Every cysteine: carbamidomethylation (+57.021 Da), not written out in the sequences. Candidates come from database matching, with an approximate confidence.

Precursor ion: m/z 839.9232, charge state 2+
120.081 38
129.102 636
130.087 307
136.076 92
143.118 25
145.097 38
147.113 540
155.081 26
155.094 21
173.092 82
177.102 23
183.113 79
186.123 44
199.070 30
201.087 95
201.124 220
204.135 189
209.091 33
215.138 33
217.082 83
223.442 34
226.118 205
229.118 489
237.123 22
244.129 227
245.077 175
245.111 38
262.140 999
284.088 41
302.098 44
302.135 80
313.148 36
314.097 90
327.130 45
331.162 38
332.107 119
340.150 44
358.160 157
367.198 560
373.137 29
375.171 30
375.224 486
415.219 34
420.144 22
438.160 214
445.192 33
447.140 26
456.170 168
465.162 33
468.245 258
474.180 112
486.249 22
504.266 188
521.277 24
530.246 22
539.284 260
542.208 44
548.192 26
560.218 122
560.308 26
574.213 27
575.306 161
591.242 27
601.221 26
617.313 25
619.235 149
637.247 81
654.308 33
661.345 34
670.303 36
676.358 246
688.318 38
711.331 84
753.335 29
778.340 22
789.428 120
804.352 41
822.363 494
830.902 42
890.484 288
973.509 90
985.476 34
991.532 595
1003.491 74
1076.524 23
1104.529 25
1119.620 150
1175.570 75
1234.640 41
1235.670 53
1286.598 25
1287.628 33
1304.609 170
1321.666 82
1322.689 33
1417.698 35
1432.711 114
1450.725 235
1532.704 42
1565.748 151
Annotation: 147.11 (y(1) +K); 262.14 (y(2) +D); 375.22 (y(3) +I); 504.27 (y(4) +E); 575.31 (y(5) +A); 676.36 (y(6) +T); 789.43 (y(7) +L); 890.48 (y(8) +T); 991.53 (y(9) +T); 1119.62 (y(10) +K); 560.31 (y(10)²⁺); 1234.64 (y(11) +D); 1321.67 (y(12) +S); 661.35 (y(12)²⁺); 1450.73 (y(13) +E); 1565.75 (y(14) +D); 229.12 (b(2) +LD); 358.16 (b(3) +E); 445.19 (b(4) +S); 560.22 (b(5) +D); 688.32 (b(6) +K); 1003.49 (b(9) +TTL); 1104.53 (b(10) +T); 1175.57 (b(11) +A); 1304.61 (b(12) +E); 1417.70 (b(13) +I); 1532.70 (b(14) +D); 129.10 (y(1)-H2O); 130.09 (y(1)-NH3); 244.13 (y(2)-H2O); 245.11 (y(2)-NH3); 486.25 (y(4)-H2O); 973.51 (y(9)-H2O); 1432.71 (y(13)-H2O); 340.15 (b(3)-H2O); 542.21 (b(5)-H2O); 670.30 (b(6)-H2O); 985.48 (b(9)-H2O); 1286.60 (b(12)-H2O); 201.12 (a(2)); 830.90 (precursor-H2O²⁺); 145.10 (TA-CO internal); 155.08 (TA-H2O internal); 173.09 (TA internal); 199.07 (ES-H2O internal); 201.09 (AE internal); 215.14 (TL internal); 217.08 (ES internal); 245.08 (DE internal); 302.14 (TAE internal); 313.15 (SDK-H2O internal); 314.10 (DES-H2O internal); 331.16 (SDK internal); 332.11 (DES internal); 415.22 (LTAE internal)
Suggested sequence: LDESDKTTLTAEIDK - 99%
Mass error: +0.6 ppm
Intensity explained: 68%
Protein match: Hsp70-like protein (BJF96_g302, A0A2J8E5I6)
Location: 564-578
Precursor neutral mass: 1677.832 Da
Residues the ladder does not order: none

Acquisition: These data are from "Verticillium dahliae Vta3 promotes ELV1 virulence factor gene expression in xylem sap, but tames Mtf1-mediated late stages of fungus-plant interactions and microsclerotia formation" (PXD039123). Sample from Verticillium dahliae JR2. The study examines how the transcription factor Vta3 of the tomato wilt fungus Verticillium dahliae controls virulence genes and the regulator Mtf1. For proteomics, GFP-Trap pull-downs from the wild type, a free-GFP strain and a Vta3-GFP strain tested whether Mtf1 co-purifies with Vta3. Sample details: strain: JR2; material: mycelium; medium: potato dextrose medium; time: 5 days growth; extract: GFP-Trap pull-down eluate. Cleaved with trypsin. MS instrument: Q Exactive HF. Processing: isotope clusters collapsed and converted to charge 1; other peaks left as measured.